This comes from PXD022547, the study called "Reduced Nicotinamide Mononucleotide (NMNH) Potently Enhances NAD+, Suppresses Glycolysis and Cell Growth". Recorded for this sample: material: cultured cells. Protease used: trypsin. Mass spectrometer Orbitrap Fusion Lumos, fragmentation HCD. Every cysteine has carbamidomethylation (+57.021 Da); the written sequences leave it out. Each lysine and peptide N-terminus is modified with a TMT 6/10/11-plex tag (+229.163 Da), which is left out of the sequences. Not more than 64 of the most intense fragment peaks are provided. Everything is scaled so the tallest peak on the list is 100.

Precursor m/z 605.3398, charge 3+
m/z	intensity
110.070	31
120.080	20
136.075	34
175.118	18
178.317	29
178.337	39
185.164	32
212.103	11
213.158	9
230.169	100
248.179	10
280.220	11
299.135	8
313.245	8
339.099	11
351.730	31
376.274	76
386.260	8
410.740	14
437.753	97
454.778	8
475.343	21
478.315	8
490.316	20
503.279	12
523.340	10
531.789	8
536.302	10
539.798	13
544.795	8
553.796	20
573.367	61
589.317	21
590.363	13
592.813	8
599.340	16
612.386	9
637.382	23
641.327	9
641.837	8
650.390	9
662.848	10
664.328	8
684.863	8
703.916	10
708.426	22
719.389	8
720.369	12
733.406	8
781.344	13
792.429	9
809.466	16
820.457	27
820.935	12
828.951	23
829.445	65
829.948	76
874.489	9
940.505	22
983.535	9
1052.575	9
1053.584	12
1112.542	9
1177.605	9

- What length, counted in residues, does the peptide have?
  Number of residues: 10.

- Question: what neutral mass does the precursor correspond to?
  1812.998 Da, obtained as 3 × (m/z − 1.00728).

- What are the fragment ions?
  376.274 y1 +K
490.316 y2 +N
637.382 y3 +F
708.426 y4 +A
809.466 y5 +T
940.505 y6 +M
1112.542 y8 +GD
351.730 b2++ +KD
874.489 b4 +GD
437.753 b4++
553.796 b6++ +MT
589.317 b7++ +A
662.848 b8++ +F
544.795 b6-H2O++
599.340 parent-H2O+++
120.080 imm. F
230.169 tag ion

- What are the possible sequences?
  {"KDGDMTAFNK": 0.99}